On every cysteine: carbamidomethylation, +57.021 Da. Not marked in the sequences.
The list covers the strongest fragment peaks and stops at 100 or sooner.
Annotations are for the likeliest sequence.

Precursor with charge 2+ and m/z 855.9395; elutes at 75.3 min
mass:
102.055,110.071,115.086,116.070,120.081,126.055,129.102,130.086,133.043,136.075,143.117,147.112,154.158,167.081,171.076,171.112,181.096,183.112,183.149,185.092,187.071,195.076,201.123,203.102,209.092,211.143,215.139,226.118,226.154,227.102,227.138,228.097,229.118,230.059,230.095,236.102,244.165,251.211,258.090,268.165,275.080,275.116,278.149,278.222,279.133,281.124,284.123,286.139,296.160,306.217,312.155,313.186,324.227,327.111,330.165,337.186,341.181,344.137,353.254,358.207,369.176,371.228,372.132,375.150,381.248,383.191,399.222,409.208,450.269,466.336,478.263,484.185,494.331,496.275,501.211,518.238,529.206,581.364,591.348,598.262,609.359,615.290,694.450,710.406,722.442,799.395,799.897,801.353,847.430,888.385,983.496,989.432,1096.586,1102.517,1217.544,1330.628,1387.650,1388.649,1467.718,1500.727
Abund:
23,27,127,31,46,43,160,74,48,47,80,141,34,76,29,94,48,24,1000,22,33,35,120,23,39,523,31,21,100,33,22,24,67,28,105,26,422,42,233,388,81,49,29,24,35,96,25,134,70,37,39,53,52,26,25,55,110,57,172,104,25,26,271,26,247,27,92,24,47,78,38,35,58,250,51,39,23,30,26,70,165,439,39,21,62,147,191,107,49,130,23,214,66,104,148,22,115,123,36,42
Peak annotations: 147.112 = y1, 244.165 = y2, 358.207 = y3, 518.238 = y4, 615.290 = y5, 801.353 = y7, 888.385 = y8, 989.432 = y9, 1102.517 = y10, 1217.544 = y11, 1330.628 = y12, 1387.650 = y13, 1500.727 = y14, 799.395 = y15++, 211.143 = b2, 324.227 = b3, 381.248 = b4, 494.331 = b5, 609.359 = b6, 722.442 = b7, 1096.586 = b11, 1467.718 = b14, 129.102 = y1-H2O, 130.086 = y1-NH3, 226.154 = y2-H2O, 227.138 = y2-NH3, 341.181 = y3-NH3, 501.211 = y4-NH3, 598.262 = y5-NH3, 306.217 = b3-H2O, 591.348 = b6-H2O, 183.149 = a2, 353.254 = a4, 466.336 = a5, 581.364 = a6, 694.450 = a7, 847.430 = p-NH3++, 143.117 = internal-IG-CO, 171.112 = internal-IG, 187.071 = internal-GE, 201.123 = internal-LD-CO, 209.092 = internal-EP-H2O, 215.139 = internal-IT, 227.102 = internal-EP, 229.118 = internal-LD, 230.095 = internal-PC-CO, 258.090 = internal-PC, 268.165 = internal-PIG, 275.080 = internal-CN, 284.123 = internal-GEP, 286.139 = internal-GLD, 312.155 = internal-DIT-H2O, 330.165 = internal-DIT, 372.132 = internal-PCN, 375.150 = internal-TSGE, 399.222 = internal-IGLD, 496.275 = internal-PIGLD, 102.055 = Imm-E, 133.043 = Imm-C(cam), 799.897 = y15++ 13C, 1388.649 = y13 13C
Best hit: IPIGLDITSGEPCNPK (secure)
Mods: only the fixed ones | Calculated monoisotopic mass: 1709.8658 Da | Share of listed intensity explained: 84% | Protein: BMA-CCT-6, isoform a (bma-cct-6, A0A0K0IYN9) | Residues: 484-499 | Residues the ladder does not order: G10-E11

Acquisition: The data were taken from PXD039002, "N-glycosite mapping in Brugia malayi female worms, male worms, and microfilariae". Source species: Brugia malayi. Sample conditions: material: microfilariae; time: microfilariae; treatment: PNGase F deglycosylation in 18O water; extract: total tryptic peptides (no enrichment). Proteolysis: trypsin. Fragment spectra were generated by HCD and measured on Q Exactive.